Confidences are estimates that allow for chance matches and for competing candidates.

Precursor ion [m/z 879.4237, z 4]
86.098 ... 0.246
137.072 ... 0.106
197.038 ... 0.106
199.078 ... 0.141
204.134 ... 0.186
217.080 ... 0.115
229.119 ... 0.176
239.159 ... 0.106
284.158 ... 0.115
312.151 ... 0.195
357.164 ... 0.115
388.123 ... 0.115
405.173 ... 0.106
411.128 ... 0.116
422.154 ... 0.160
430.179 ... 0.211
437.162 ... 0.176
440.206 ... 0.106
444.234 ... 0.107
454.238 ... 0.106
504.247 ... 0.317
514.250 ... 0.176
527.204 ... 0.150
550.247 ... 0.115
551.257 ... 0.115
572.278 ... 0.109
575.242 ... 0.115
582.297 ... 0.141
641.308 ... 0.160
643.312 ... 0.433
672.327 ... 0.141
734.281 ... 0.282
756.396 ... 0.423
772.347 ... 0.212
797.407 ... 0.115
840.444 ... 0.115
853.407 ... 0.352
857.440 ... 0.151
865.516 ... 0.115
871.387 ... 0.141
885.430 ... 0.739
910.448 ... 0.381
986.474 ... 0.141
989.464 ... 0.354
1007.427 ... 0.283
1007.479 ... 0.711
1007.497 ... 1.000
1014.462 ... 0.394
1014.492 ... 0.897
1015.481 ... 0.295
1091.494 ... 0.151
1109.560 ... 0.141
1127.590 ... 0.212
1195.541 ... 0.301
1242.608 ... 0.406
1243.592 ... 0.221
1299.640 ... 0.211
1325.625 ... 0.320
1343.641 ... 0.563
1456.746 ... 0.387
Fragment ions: {"b7": 885.43, "y10": 1007.48, "b11": 1343.64, "b5": 643.31, "b6": 756.40, "b10": 1242.61, "b8": 1014.46, "b12": 1456.75, "y9": 910.45, "y10-H2O": 989.46, "y8": 853.41, "b11-H2O": 1325.63, "y10^2": 504.25, "y12": 1195.54, "L/I immonium": 86.10, "y2": 204.13, "internal-LD": 229.12, "internal-NFC(cam)": 422.15, "a7": 857.44, "y11-NH3": 1091.49, "b11^2": 672.33, "b9-H2O": 1109.56, "y5-NH3": 551.26, "y4": 454.24}
Top candidate: VREEEIEELDTLLSNFC(cam)ELSTPGGVENSYGK, probability 90%
Chemical formula: C150H236N38O57S
Mass error: +5.7 ppm
Intensity explained: 52%
Bonds covered: 13 of 30
Organism: Homo sapiens

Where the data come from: Sample origin: Homo sapiens. Conditions of this sample: material: induced pluripotent stem cells; strain: 32R1-P32. Digest: trypsin. Tandem mass spectra were obtained on TripleTOF 5600.